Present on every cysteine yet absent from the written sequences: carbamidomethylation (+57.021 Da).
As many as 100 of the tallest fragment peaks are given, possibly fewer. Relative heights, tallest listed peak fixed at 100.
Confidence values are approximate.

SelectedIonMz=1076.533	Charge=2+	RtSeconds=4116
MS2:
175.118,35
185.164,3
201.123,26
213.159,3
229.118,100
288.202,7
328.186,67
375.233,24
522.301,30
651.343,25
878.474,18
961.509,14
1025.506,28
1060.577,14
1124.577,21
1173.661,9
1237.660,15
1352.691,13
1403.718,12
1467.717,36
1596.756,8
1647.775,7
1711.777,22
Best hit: VEVLDEN[+0.9840]N[+0.9840]LVM[+15.9949]NLEFSIR [99%]
PTMs: deamidation on N7, deamidation on N8 and oxidation on M11
Formula: C93H150N22O34S
Calculated monoisotopic mass: 2151.0406 Da
Source protein: Secreted phosphoprotein 24 (SPP2, Q13103)
Organism: Homo sapiens
Observed mass: 2151.051 Da
Residues whose order the peaks leave open: V1-E2, N12-L13
Peak labels: y1 175.12; int(VL-CO) 185.16; a2 201.12; int(VL) 213.16; b2 229.12; y2 288.20; b3 328.19; y3 375.23; y4 522.30; y5 651.34; y7 878.47; y8-CH4SO 961.51; y8 1025.51; y9-CH4SO 1060.58; y9 1124.58; y10-CH4SO 1173.66; y10 1237.66; y11 1352.69; y12-CH4SO 1403.72; y12 1467.72; y13 1596.76; y14-CH4SO 1647.78; y14 1711.78

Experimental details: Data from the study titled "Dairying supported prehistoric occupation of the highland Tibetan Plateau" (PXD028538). Species of origin: Homo sapiens. The digestion used trypsin. Data acquired on Q Exactive.